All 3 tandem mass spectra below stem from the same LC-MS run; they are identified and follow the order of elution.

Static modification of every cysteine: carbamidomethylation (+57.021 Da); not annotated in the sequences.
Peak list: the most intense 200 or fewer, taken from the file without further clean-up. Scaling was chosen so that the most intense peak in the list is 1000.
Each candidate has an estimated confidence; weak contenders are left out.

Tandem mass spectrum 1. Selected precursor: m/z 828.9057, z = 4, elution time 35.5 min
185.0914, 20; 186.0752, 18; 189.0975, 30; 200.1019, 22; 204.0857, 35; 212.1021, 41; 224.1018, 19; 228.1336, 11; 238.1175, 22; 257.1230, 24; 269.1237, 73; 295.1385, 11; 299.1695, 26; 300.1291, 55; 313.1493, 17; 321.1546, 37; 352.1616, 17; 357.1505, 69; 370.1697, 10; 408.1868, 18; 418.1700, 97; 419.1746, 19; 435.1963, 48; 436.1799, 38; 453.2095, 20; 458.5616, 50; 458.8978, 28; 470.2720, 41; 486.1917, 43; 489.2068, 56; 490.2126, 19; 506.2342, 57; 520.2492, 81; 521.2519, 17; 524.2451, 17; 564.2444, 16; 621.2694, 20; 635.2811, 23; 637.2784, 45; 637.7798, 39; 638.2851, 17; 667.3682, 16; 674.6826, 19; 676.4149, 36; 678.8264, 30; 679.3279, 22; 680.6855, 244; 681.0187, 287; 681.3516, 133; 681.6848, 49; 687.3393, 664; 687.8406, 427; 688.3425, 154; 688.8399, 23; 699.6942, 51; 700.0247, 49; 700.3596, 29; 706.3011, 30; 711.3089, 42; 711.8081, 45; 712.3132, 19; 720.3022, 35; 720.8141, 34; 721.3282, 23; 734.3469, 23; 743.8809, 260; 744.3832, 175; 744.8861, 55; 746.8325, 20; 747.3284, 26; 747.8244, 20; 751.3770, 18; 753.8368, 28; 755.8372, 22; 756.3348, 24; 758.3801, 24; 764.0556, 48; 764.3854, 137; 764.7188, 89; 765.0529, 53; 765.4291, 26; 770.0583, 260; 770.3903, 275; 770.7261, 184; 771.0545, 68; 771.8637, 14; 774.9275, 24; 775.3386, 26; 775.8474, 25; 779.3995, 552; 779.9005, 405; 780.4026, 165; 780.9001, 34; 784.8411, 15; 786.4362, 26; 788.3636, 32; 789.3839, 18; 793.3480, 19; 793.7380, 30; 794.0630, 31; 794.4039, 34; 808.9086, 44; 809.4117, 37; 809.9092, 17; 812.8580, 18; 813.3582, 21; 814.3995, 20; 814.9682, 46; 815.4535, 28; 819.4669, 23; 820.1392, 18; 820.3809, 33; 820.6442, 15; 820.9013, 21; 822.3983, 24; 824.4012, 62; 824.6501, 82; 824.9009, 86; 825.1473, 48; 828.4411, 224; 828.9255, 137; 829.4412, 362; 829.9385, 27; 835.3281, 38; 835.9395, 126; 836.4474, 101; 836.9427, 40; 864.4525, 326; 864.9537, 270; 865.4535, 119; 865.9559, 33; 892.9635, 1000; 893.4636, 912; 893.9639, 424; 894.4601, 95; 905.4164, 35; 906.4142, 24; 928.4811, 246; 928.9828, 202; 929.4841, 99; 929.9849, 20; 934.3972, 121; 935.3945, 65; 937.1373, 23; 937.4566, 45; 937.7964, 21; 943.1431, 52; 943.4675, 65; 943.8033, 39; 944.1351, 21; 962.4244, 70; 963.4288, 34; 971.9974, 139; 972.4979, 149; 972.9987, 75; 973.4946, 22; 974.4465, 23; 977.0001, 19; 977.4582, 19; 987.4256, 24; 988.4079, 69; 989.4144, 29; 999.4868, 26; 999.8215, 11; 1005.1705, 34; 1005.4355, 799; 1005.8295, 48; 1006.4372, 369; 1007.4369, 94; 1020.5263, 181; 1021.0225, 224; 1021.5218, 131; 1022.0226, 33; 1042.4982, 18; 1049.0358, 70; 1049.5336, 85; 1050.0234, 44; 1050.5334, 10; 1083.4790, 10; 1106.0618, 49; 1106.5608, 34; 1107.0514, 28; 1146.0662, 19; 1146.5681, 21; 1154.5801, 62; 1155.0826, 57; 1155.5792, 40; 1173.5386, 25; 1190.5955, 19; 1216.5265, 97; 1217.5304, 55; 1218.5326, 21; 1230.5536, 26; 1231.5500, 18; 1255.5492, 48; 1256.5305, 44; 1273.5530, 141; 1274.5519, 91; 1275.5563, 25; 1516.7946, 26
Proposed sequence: (+43.01)-GAQGEPHDVAPNGPSAGGLAIPQSSSSSSRPPTR
Assignment confidence: almost certain
Elemental formula: C136H218N46O51 | Calculated mass: 3311.5879 Da | Source protein: Serine/threonine-protein kinase PAK 4 (PAK4, O96013)
Annotated peaks:
y18²⁺: 892.96
y18²⁺ 13C: 893.46
b10: 1005.44
y13²⁺: 687.34
y15²⁺: 779.40
y13²⁺ 13C: 687.84
y18²⁺ 13C2: 893.96
y15²⁺ 13C: 779.90
b10 13C: 1006.44
y17²⁺: 864.45
y21³⁺ 13C: 681.02
y24³⁺ 13C: 770.39
y17²⁺ 13C: 864.95
y24³⁺: 770.06
y14²⁺: 743.88
y19²⁺: 928.48
y21³⁺: 680.69
y21²⁺ 13C: 1021.02
y19²⁺ 13C: 928.98
y24³⁺ 13C2: 770.73
y21²⁺: 1020.53
y14²⁺ 13C: 744.38
y15²⁺ 13C2: 780.40
y13²⁺ 13C2: 688.34
y20²⁺ 13C: 972.50
b13: 1273.55
y20²⁺: 972.00
y21³⁺ 13C2: 681.35
y21²⁺ 13C2: 1021.52
y16²⁺: 835.94
b9: 934.40
y17²⁺ 13C2: 865.45
y16²⁺ 13C: 836.45
y19²⁺ 13C2: 929.48
b8²⁺: 418.17
b12: 1216.53
y18²⁺ 13C3: 894.46
b10 13C2: 1007.44
b13 13C: 1274.55
p-NH3⁴⁺ 13C: 824.90
y22²⁺ 13C: 1049.53
p-NH3⁴⁺: 824.65
PHDVA internal: 520.25
y20²⁺ 13C2: 973.00
PNG internal: 269.12
y22²⁺: 1049.04
b10-NH3: 988.41
b4: 357.15
y24³⁺ 13C3: 771.05
b9 13C: 935.39
y24²⁺: 1154.58
p-H2O⁴⁺: 824.40
y24²⁺ 13C: 1155.08
y14²⁺ 13C2: 744.89
b12 13C: 1217.53
b3: 300.13
y29³⁺: 943.14
y22³⁺: 699.69
y13³⁺: 458.56
y22³⁺ 13C: 700.02
y21³⁺ 13C3: 681.68
y23²⁺: 1106.06
p-NH3⁴⁺ 13C2: 825.15
b13-H2O: 1255.55
b13²⁺: 637.28
b13-NH3: 1256.53
b5: 486.19
PN internal: 212.10
y4: 470.27
y16²⁺ 13C2: 836.94
y24²⁺ 13C2: 1155.58
b13²⁺ 13C: 637.78
b8: 835.33
b20-NH3²⁺: 905.42
b7: 720.30
b15-NH3²⁺: 720.81
y23²⁺ 13C: 1106.56
y15²⁺ 13C3: 780.90
y17²⁺ 13C3: 865.96
y21²⁺ 13C3: 1022.02
y25³⁺: 793.74
y13-NH3²⁺: 678.83
y22³⁺ 13C2: 700.36
b10-NH3 13C: 989.41
y13³⁺ 13C: 458.90
AGGL internal: 299.17
b13 13C2: 1275.56
AQG internal: 257.12
b16-H2O²⁺ 13C: 756.33
b10-H2O: 987.43
y13²⁺ 13C3: 688.84
AQ internal: 200.10
b16-H2O²⁺: 755.84
y13-NH3²⁺ 13C: 679.33
y20²⁺ 13C3: 973.49
b12 13C2: 1218.53
b18-H2O²⁺ 13C: 813.36
y24-NH3²⁺ 13C: 1146.57
y19²⁺ 13C3: 929.98
PNGPS internal: 453.21
PS internal: 185.09
b17²⁺: 793.35
y24-NH3²⁺: 1146.07
b18-H2O²⁺: 812.86
PHDVA internal 13C: 521.25
PNGPSA internal: 524.25
PQS internal: 313.15
b13²⁺ 13C2: 638.29
HDV internal: 352.16
b17-NH3²⁺: 784.84
PQS-H2O internal: 295.14
GGL internal: 228.13
PSAGG internal: 370.17

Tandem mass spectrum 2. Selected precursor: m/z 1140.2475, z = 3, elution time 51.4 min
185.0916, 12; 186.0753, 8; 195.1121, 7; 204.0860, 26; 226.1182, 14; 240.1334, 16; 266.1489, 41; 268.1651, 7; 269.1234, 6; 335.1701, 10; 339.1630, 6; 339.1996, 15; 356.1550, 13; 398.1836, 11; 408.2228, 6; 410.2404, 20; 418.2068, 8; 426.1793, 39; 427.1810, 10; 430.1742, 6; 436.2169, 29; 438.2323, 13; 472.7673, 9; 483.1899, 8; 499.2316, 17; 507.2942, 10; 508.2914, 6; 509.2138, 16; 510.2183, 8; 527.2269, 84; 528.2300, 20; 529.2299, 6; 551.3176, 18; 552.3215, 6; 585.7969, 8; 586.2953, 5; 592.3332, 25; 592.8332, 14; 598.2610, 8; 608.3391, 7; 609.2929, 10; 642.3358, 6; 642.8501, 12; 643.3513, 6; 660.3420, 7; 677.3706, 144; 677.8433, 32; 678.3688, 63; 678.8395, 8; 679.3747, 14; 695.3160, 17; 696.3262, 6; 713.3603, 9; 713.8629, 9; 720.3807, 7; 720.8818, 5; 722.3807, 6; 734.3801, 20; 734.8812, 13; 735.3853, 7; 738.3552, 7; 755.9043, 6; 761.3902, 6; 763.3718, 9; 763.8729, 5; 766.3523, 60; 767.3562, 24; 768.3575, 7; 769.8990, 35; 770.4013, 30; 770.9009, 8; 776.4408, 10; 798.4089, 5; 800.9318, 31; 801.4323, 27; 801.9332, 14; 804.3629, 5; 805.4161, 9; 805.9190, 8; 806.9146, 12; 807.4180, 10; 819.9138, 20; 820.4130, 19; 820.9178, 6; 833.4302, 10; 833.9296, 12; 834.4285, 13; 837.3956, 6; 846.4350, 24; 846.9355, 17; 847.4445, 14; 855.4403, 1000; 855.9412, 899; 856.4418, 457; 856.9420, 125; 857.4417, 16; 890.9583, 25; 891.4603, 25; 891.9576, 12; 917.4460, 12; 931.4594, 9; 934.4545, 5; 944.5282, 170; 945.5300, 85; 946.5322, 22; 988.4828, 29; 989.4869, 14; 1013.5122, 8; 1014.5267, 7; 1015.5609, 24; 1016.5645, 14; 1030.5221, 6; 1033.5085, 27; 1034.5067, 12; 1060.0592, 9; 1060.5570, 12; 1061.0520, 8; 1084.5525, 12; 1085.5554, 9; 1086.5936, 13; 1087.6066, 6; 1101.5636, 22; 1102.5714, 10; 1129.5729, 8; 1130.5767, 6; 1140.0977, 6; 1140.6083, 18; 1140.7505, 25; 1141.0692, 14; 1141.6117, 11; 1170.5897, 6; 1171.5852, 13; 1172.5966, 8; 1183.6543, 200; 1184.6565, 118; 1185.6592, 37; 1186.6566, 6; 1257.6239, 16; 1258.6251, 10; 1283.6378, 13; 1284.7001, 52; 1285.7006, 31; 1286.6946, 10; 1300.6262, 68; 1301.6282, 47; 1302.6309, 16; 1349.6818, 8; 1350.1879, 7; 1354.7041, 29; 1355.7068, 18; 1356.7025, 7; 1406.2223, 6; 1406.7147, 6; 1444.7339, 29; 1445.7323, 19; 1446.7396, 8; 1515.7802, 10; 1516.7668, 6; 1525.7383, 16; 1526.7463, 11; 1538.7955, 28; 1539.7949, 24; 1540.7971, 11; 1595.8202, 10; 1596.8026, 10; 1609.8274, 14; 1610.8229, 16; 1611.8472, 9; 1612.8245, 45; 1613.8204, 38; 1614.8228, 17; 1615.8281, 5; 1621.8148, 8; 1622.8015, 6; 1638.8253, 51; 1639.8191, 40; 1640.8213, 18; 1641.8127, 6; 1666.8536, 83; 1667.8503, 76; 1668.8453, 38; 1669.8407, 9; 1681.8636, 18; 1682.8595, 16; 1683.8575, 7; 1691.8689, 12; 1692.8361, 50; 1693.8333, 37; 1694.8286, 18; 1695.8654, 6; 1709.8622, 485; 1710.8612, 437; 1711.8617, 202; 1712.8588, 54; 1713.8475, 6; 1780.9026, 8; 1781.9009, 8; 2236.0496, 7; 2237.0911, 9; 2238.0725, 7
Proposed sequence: (+43.01)-GAPSPGVLGPHASEPQLAPPACTPAAPAVPGPPGPR
Assignment confidence: highly likely
Elemental formula: C151H236N44O45S | Calculated mass: 3417.7252 Da | Source protein: Serine/threonine-protein kinase PAK 4 (PAK4, O96013)
Annotated peaks:
b18²⁺: 855.44
b18²⁺ 13C: 855.94
b18: 1709.86
b18²⁺ 13C2: 856.44
b18 13C: 1710.86
b18 13C2: 1711.86
y13: 1183.65
y10: 944.53
y7: 677.37
b18²⁺ 13C3: 856.94
y13 13C: 1184.66
y10 13C: 945.53
PPACT internal: 527.23
b14: 1300.63
y7 13C: 678.37
b18 13C3: 1712.86
y14: 1284.70
b17: 1638.83
b18-NH3: 1692.84
b14 13C: 1301.63
y17: 1612.82
APP internal: 266.15
b17 13C: 1639.82
PPAC internal: 426.18
y17 13C: 1613.82
b18-NH3 13C: 1693.83
y13 13C2: 1185.66
y14 13C: 1285.70
y15: 1444.73
y19²⁺ 13C: 891.46
y13²⁺: 592.33
y19²⁺: 890.96
b18-H2O²⁺: 846.44
y11: 1015.56
y10 13C2: 946.53
b17²⁺: 819.91
PPACT internal 13C: 528.23
PQLA internal: 410.24
b17²⁺ 13C: 820.41
y15 13C: 1445.73
b17 13C2: 1640.82
a18: 1681.86
b18-NH3 13C2: 1694.83
PSPGVL internal: 551.32
b18-H2O²⁺ 13C: 846.94
y17 13C2: 1614.82
PAA internal: 240.13
b14 13C2: 1302.63
b16: 1525.74
a18 13C: 1682.86
a17: 1610.82
PQL internal: 339.20
y11 13C: 1016.56
b18-H2O²⁺ 13C2: 847.44
y7 13C2: 679.37
y13²⁺ 13C: 592.83
PQ internal: 226.12
b13: 1171.59
b4: 356.16
y12: 1086.59
PSPGV internal: 438.23
y17²⁺: 806.91
y14²⁺: 642.85
y19²⁺ 13C2: 891.96
PS internal: 185.09
y22²⁺ 13C: 1060.56
b12: 1084.55
b16 13C: 1526.75
b7: 609.29
y17²⁺ 13C: 807.42
PQLAP internal: 507.29
y14 13C2: 1286.69
y16: 1515.78
y8: 776.44
PPAC internal 13C: 427.18
y22²⁺: 1060.06
b16²⁺: 763.37
b12 13C: 1085.56
y15-H2O²⁺: 713.86
y10²⁺: 472.77
PACTPA internal: 598.26
b11: 1013.51
y19 13C: 1781.90
y19: 1780.90
y22²⁺ 13C2: 1061.05
y15 13C2: 1446.74
b13 13C: 1172.60
a18 13C2: 1683.86
y7-NH3: 660.34
PP internal: 195.11
LGP internal: 268.17
b17²⁺ 13C2: 820.92
y13 13C3: 1186.66
b17 13C3: 1641.81
y11²⁺: 508.29
b9-H2O: 761.39
PAAPA internal: 408.22
PSPG internal: 339.16
PSPGVL internal 13C: 552.32
PPACT internal 13C2: 529.23
b8: 722.38
b3: 269.12
PACT internal: 430.17
y12 13C: 1087.61
y14²⁺ 13C: 643.35
b16²⁺ 13C: 763.87
y17-NH3²⁺: 798.41
y17 13C3: 1615.83

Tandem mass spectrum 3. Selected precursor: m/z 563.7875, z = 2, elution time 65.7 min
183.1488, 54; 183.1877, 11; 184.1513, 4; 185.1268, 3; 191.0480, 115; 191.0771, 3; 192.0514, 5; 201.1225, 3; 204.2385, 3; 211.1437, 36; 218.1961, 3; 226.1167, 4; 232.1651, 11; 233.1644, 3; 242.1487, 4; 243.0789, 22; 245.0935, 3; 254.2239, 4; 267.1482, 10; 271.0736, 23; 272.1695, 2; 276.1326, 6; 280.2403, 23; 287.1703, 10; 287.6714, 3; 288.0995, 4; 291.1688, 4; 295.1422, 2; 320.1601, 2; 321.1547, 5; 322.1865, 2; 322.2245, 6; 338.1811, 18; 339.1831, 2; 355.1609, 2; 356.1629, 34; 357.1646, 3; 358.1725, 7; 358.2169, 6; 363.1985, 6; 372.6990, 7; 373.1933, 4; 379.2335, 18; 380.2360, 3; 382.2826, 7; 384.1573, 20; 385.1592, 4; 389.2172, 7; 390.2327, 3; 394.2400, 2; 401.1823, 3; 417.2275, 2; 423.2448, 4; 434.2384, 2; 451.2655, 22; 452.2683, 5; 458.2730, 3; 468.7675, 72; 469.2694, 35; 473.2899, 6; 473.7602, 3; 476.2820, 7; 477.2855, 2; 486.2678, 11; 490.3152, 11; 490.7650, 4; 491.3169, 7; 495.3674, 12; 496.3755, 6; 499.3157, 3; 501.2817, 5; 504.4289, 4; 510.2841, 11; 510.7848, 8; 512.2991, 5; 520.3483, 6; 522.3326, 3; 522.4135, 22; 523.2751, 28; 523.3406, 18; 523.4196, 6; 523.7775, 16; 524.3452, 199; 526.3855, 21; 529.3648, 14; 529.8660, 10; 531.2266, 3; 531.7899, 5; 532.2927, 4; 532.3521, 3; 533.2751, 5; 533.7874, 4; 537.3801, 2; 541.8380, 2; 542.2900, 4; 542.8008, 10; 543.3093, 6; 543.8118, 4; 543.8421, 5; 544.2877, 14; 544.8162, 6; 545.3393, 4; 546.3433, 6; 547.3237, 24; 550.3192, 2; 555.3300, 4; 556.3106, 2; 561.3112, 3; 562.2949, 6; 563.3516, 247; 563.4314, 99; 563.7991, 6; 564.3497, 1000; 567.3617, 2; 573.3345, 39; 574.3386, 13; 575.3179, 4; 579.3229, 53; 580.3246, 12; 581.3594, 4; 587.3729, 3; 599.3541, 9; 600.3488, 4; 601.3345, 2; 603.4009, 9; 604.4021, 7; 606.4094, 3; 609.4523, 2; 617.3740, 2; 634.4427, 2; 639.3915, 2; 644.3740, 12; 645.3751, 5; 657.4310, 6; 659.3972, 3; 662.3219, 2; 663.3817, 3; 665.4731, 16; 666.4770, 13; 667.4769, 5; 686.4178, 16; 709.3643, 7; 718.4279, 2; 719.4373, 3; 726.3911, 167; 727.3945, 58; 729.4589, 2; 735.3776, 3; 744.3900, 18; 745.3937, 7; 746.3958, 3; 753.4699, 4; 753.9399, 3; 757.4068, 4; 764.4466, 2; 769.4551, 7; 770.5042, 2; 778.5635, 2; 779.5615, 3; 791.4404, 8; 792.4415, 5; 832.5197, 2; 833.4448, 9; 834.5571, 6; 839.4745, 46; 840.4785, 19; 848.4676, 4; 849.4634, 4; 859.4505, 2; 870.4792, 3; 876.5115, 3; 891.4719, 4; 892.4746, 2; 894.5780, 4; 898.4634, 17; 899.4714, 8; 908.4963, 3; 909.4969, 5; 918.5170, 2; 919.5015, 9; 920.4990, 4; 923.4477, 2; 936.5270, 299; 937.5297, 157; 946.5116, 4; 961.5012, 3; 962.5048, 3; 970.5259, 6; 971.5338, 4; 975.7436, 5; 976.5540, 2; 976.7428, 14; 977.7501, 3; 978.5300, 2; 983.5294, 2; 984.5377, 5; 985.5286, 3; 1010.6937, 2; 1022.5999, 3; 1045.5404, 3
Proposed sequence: (+43.01)-M(+15.99)PLFQIYR
Assignment confidence: almost certain
Elemental formula: C52H79N13O13S | Calculated mass: 1125.5641 Da | Source protein: Protein DOP1B (DOP1B, Q9Y3R5)
Annotated peaks:
y7: 936.53
y5: 726.39
y7 13C: 937.53
b1: 191.05
y7²⁺: 468.77
y5 13C: 727.39
PL-CO internal: 183.15
y4: 579.32
y6: 839.47
PL internal: 211.14
y7²⁺ 13C: 469.27
y3: 451.27
y6 13C: 840.48
y2: 338.18
y4 13C: 580.32
PLFQ internal: 486.27
PLFQI internal: 599.35
y7-NH3: 919.50
LFQ internal: 389.22
y5-NH3: 709.36
FQ internal: 276.13
b1 13C: 192.05
y3 13C: 452.27
y2-NH3: 321.15
p-CH4SO²⁺: 531.79
b2: 288.10
p-CH4SO²⁺ 13C: 532.29
a3: 373.19
PL-CO internal 13C: 184.15
y7-NH3 13C: 920.50
QI internal: 242.15
y4-H2O: 561.31
b3: 401.18
y3-NH3: 434.24
y2 13C: 339.18

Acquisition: The origin of the sample is Homo sapiens. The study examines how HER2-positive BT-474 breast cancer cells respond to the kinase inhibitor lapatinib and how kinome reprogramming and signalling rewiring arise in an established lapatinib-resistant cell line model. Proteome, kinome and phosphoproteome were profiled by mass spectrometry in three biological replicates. Sample conditions: strain: BT-474; material: cultured breast cancer cells; extract: full proteome, hydrophilic strong anion exchange fractionation; fraction: 3. Digestion: trypsin. Precursor fragmentation: HCD.